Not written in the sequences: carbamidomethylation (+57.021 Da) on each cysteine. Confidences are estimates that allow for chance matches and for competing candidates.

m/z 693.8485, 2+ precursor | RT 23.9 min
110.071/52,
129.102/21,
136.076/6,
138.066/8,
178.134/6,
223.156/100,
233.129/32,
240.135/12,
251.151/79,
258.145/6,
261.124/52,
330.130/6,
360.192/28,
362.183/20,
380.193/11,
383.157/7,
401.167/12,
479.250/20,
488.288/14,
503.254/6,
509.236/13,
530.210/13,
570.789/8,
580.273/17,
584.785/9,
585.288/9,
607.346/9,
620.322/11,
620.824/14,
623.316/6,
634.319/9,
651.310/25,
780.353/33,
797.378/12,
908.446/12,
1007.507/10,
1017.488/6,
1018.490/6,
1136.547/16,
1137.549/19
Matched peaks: 479.250 y4, 607.346 y5, 1007.507 y9, 1136.547 y10, 251.151 b2, 380.193 b3, 509.236 b4, 580.273 b5, 651.310 b6, 780.353 b7, 908.446 b8, 503.254 b9(2+), 584.785 b10(2+), 634.319 b11(2+), 362.183 b3-H2O, 223.156 a2, 623.316 a6, 233.129 int(PY-CO), 240.135 int(EK-H2O), 258.145 int(EK), 261.124 int(PY), 330.130 int(EEA), 360.192 int(PYV), 401.167 int(EEAA), 488.288 int(KPYV), 110.071 imm. H, 136.076 imm. Y, 585.288 b10(2+) isotope, 1137.549 y10 isotope
Call: HIEEAAEKPYVT (confidence 99%)
Modified residues: none; Elemental formula: C62H95N15O21; Precursor mass error: -0.2 ppm; Share of listed intensity explained: 85%; Backbone bonds with an ion: 10 of 11; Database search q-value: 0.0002; Precursor neutral mass: 1385.682 Da; Peptide ends: one end was not made by the enzyme; Residues the ladder does not order: H1-I2

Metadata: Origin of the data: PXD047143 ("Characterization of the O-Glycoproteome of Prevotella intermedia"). The sample is from Prevotella intermedia ATCC 25611 = DSM 20706. Sample conditions: strain: ATCC 25611. The protease here was trypsin. Which instrument? Orbitrap Fusion Lumos.